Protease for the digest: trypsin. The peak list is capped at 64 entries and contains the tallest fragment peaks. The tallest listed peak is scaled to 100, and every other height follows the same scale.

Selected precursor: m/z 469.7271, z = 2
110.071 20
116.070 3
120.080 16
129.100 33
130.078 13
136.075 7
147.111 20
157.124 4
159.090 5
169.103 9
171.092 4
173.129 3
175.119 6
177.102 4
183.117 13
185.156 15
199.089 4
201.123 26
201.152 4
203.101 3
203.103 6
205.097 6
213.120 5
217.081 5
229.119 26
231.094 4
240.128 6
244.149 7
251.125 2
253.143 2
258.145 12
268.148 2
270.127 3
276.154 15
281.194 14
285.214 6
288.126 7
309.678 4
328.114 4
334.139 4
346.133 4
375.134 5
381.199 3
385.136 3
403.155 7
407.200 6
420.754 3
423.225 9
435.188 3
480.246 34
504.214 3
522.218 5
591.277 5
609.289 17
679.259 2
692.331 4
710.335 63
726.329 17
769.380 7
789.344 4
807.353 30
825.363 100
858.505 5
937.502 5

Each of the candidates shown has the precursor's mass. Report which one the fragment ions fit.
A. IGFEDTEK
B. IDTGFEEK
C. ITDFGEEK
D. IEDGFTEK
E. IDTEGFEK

Option E: IDTEGFEK.

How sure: very strong
Peak annotations: [(120.080, "Imm-F"), (147.111, "y1"), (177.102, "internal GF-CO"), (201.123, "a2"), (205.097, "internal GF"), (217.081, "internal DT"), (229.119, "b2"), (258.145, "y2-H2O"), (276.154, "y2"), (334.139, "internal EGF"), (423.225, "y3"), (435.188, "internal TEGF"), (480.246, "y4"), (591.277, "y5-H2O"), (609.289, "y5"), (692.331, "y6-H2O"), (710.335, "y6"), (807.353, "y7-H2O"), (825.363, "y7")]